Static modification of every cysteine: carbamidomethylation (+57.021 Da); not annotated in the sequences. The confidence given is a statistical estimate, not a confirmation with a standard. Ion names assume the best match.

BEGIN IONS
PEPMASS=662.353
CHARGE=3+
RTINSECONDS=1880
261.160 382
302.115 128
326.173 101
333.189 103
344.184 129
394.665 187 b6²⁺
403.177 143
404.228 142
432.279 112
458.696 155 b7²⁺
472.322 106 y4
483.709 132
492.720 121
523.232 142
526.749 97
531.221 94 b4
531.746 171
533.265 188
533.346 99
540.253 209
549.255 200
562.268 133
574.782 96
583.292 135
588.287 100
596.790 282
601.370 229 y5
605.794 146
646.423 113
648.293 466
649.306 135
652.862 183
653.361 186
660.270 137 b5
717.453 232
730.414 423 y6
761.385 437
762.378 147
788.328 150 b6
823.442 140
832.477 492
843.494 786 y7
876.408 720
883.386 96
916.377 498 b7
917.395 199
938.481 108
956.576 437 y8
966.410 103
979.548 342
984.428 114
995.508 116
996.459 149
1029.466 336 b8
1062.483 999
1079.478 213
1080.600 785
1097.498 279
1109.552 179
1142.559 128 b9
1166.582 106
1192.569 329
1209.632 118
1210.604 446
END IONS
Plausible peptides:
  THEYEQQLIIEEAILR (prob. 99%)
Mods: none
Chemical formula: C88H141N23O29
Calculated monoisotopic mass: 1984.0266 Da
Bond coverage: 9 of 15
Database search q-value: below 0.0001
Source protein: oxoglutarate dehydrogenase (succinyl-transferring) (sucA, Q1CZK3)
Protein positions: 942-957
Species: Myxococcus xanthus
Stretches of unproven order: T1-Y4, A13-R16
Looks chimeric with: FLWDIDEATGR, charge 2, m/z 661.82; its peaks: b2 (261.160); y3 (333.189); y4 (404.228); y5 (533.265); b4 (562.268); y6 (648.293); y7 (761.385); y8 (876.408); y9 (1062.483)

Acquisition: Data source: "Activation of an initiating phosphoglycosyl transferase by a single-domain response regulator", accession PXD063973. The sample was prepared from Myxococcus xanthus DK 1622. Sample conditions: strain: DK1622 background; material: cells. Protease for the digest: trypsin. Note that the data were acquired on Orbitrap Exploris 480 with HCD fragmentation.